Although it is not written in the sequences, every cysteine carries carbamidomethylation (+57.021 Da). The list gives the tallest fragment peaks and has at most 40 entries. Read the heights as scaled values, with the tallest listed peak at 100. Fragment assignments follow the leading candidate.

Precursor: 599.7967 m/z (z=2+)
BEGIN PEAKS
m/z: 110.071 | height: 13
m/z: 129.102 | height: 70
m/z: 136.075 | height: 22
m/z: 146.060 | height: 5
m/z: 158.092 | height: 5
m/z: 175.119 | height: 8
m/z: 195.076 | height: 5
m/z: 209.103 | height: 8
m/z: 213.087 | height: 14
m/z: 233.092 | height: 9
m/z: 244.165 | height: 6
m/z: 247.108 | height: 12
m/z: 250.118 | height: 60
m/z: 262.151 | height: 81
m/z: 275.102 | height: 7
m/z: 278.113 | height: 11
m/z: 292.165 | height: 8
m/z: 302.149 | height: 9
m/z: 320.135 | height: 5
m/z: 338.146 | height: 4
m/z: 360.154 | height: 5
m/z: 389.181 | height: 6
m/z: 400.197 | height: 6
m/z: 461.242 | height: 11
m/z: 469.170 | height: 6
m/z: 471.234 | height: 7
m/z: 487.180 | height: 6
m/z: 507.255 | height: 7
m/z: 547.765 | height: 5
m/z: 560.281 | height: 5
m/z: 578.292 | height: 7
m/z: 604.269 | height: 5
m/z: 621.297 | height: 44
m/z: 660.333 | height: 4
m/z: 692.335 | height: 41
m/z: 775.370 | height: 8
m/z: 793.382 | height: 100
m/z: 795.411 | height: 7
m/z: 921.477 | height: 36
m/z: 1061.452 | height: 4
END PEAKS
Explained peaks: y1 (175.119); y2 (262.151); y5 (621.297); y6 (692.335); y7 (793.382); y8 (921.477); y8++ (461.242); b2 (278.113); b4 (507.255); b5 (578.292); y1-NH3 (158.092); y3-NH3 (360.154); y5-NH3 (604.269); y5-H2O++ (302.149); y7-H2O (775.370); b3-NH3 (389.181); b5-H2O (560.281); a2 (250.118); internal YK (292.165); Imm-Y (136.075)
Peptide matches: {"NYKTAPFDSR": 0.99}
Chemical formula: C53H79N15O17 | Calculated mass: 1197.5778 Da | Matched intensity: 70% | Cleavages seen: 6 of 9 | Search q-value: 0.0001 | Source protein: Cytochrome c oxidase subunit 6B1 (COX6B1, P14854) | Location: 11-20 | Organism: Homo sapiens | Observed mass: 1197.579 Da | Residues the ladder does not order: N1-Y2, P6-D8

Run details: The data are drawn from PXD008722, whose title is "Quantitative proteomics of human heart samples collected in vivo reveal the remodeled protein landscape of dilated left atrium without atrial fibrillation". Sample species: Homo sapiens. Recorded for this sample: material: right atrium biopsy; clinical group: mitral valve regurgitation; fraction: 4. Protease: trypsin. Acquisition: HCD on Q Exactive.